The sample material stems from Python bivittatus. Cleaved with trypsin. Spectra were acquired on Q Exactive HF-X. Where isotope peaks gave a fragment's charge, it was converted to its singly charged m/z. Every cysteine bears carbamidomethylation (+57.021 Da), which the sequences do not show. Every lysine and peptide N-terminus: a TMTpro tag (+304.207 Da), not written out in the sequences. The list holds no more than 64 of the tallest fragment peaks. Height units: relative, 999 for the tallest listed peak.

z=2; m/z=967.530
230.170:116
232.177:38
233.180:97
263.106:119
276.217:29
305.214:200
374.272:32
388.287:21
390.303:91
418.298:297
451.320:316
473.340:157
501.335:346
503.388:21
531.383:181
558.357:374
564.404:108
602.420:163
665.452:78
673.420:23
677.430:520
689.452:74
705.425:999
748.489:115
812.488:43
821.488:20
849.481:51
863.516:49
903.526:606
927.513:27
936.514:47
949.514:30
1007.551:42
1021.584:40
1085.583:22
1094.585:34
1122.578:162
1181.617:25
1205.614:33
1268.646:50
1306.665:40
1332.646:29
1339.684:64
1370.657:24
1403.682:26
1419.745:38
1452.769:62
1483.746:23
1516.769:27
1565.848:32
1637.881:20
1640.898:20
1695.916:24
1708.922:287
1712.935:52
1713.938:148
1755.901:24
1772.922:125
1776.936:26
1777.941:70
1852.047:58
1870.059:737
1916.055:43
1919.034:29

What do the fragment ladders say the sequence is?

With m/z 967.530 and charge 2+, the precursor has a neutral mass of 1933.045 Da.

y ions in order from the C-terminus, measured from water plus a proton (19.018):
y1 451.320: +432.302 = K(+304.21)
y2 564.404: +113.084 = L/I
y3 665.452: +101.048 = T
y4 812.488: +147.036 = M(+15.99)
y5 927.513: +115.025 = D
y7 1085.583: +158.070 = a gap, perhaps A + S, or G + T
y9 1332.646: +247.063 = a gap, perhaps C(+57.02) + S
y10 1403.682: +71.036 = A
y11 1516.769: +113.087 = L/I
The gap from the last y ion to the whole peptide (MH+) is 417.28, which corresponds to L/I with the terminal +304.21

b series, read from the N-terminus, beginning at a proton (1.007):
b1 418.298: +417.291 = L/I with the terminal +304.21
b2 531.383: +113.085 = L/I
b3 602.420: +71.037 = A
b4 689.452: +87.032 = S
b5 849.481: +160.029 = C(+57.02)
b6 936.514: +87.033 = S
b7 1007.551: +71.037 = A
b8 1122.578: +115.027 = D
b10 1370.657: +248.079 = a gap, perhaps M(+15.99) + T
b11 1483.746: +113.089 = L/I
Last b ion to MH+ minus water: 432.30 = K(+304.21)

The matched sequence, LLASCSADM[+15.9949]TIK, has a theoretical mass of 1933.051 Da. The ladders do not distinguish L from I.

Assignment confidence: 0.99
Fragment ions: 305.21 (whole tag) | 390.30 (a1) | 418.30 (b1) | 451.32 (y1) | 503.39 (a2) | 531.38 (b2) | 564.40 (y2) | 602.42 (b3) | 665.45 (y3) | 689.45 (b4) | 748.49 (y4-64) | 812.49 (y4) | 821.49 (a5) | 849.48 (b5) | 863.52 (y5-64) | 927.51 (y5) | 936.51 (b6) | 1007.55 (b7) | 1021.58 (y7-64) | 1085.58 (y7) | 1094.59 (a8) | 1122.58 (b8) | 1181.62 (y8-64) | 1205.61 (b9-64) | 1268.65 (y9-64) | 1306.67 (b10-64) | 1332.65 (y9) | 1339.68 (y10-64) | 1370.66 (b10) | 1403.68 (y10) | 1419.75 (b11-64) | 1452.77 (y11-64) | 1483.75 (b11) | 1516.77 (y11)